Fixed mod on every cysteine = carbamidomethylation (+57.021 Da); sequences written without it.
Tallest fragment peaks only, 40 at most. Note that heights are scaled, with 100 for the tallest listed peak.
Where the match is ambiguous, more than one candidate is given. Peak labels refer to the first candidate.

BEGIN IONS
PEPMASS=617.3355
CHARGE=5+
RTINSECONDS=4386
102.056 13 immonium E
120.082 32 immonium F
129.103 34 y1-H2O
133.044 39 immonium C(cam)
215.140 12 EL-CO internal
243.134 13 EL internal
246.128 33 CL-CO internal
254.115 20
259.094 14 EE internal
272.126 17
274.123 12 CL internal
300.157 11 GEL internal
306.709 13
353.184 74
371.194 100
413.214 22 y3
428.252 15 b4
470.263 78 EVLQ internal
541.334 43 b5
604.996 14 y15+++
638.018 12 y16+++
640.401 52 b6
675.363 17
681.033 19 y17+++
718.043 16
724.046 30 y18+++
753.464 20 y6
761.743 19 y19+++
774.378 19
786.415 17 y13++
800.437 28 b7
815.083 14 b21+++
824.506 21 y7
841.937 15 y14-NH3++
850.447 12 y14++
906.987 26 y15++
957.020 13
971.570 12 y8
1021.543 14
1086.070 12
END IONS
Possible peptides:
1. LKGELVCLEEVLQNKDNEFALVKHEK (firm, 99%)
Intensity explained: 68%
Bond coverage: 15 of 25
Residues the ladder does not order: L1-E4, N14-E18, V22-K23, H24-K26

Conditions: Organism(s): Homo sapiens. The sample: extract: whole proteome; method: triplex SILAC (light/medium/heavy), basic reversed-phase fractionation, Q Exactive; silac mix: light DMSO, medium lenalidomide 1 uM, heavy lenalidomide 10 uM; fraction: 15. Digestion protease: trypsin. These are HCD spectra.